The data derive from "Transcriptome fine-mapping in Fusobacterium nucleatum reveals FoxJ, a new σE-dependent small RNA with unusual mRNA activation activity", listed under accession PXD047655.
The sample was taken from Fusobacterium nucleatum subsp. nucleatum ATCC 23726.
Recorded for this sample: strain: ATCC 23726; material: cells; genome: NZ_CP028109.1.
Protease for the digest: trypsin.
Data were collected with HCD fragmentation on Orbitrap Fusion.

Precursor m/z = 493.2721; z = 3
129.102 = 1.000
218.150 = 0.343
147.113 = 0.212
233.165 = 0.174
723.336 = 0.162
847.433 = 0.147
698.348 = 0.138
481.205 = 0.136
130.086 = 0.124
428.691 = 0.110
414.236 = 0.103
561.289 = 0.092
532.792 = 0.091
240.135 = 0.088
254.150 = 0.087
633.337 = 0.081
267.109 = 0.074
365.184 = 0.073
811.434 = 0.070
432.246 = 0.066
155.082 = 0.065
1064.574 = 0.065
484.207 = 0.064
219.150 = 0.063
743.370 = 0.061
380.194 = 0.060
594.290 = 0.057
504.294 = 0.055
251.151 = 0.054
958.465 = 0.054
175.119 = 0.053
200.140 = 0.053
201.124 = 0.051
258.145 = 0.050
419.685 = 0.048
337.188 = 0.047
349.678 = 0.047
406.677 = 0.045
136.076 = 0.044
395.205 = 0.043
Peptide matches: {"GVKEPGVLHEVDAK": "firm"}
Elemental formula: C65H108N18O21; Matched intensity: 72%; Source protein: Electron transfer flavoprotein domain protein (etfB, D5RDU8)
Assignments:
129.102 → a2
218.150 → y2
147.113 → y1
698.348 → y6
481.205 → int(HEVD)
130.086 → y1-NH3
414.236 → b4
561.289 → y5
532.792 → y10^2
240.135 → int(KE-H2O)
254.150 → int(PGV)
633.337 → int(PGVLHE)
267.109 → int(HE)
811.434 → y7
432.246 → y4
155.082 → int(PG)
1064.574 → y10
380.194 → int(LHE)
504.294 → int(PGVLH)
251.151 → int(LH)
200.140 → y2-H2O
201.124 → y2-NH3
258.145 → int(KE)
349.678 → y6^2